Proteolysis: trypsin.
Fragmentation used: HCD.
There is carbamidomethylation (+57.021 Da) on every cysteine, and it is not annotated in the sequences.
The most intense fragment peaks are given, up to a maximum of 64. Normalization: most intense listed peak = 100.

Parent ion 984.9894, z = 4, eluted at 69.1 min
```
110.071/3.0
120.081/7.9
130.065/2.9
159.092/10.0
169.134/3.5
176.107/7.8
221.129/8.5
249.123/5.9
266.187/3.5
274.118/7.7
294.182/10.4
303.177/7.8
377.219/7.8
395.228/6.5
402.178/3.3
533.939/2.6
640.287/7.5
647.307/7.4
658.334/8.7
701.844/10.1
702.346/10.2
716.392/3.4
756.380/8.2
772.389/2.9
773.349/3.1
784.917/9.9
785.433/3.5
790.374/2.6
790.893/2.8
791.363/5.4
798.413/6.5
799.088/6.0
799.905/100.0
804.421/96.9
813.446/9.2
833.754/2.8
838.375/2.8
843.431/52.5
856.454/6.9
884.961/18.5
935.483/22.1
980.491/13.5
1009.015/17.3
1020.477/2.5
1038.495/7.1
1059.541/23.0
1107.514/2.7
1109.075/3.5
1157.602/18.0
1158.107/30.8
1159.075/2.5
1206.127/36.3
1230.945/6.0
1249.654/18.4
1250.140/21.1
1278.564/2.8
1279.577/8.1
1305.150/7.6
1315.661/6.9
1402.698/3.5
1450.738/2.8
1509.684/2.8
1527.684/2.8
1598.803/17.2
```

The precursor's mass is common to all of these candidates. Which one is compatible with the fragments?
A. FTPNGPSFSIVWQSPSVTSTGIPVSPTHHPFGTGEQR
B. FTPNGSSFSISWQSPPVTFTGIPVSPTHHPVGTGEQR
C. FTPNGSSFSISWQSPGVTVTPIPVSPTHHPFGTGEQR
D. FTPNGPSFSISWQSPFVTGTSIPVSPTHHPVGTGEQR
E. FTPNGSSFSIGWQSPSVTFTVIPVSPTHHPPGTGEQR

FTPNGSSFSISWQSPPVTFTGIPVSPTHHPVGTGEQR, option B. b and y ions matched in the spectrum: 3 for A, 23 for B, 9 for C, 12 for D and 6 for E.

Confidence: 99%
Fragment assignments: 303.177 (y2), 647.307 (y6), 843.431 (y8), 980.491 (y9), 1315.661 (y12), 658.334 (y12++), 1402.698 (y13), 701.844 (y13++), 1598.803 (y15), 799.905 (y15++), 856.454 (y16++), 884.961 (y17++), 935.483 (y18++), 1009.015 (y19++), 1059.541 (y20++), 1109.075 (y21++), 1157.602 (y22++), 1206.127 (y23++), 804.421 (y23+++), 1249.654 (y24++), 249.123 (b2), 838.375 (b8), 1038.495 (b10), 790.893 (y15-H2O++), 1305.150 (y25-NH3++), 1020.477 (b10-H2O), 1107.514 (b11-H2O), 1509.684 (b14-NH3), 221.129 (a2), 274.118 (SW internal), 294.182 (PPV internal), 395.228 (PPVT internal), 402.178 (SWQ internal), 110.071 (imm H), 120.081 (imm F), 159.092 (imm W), 702.346 (y13++ 13C), 1158.107 (y22++ 13C)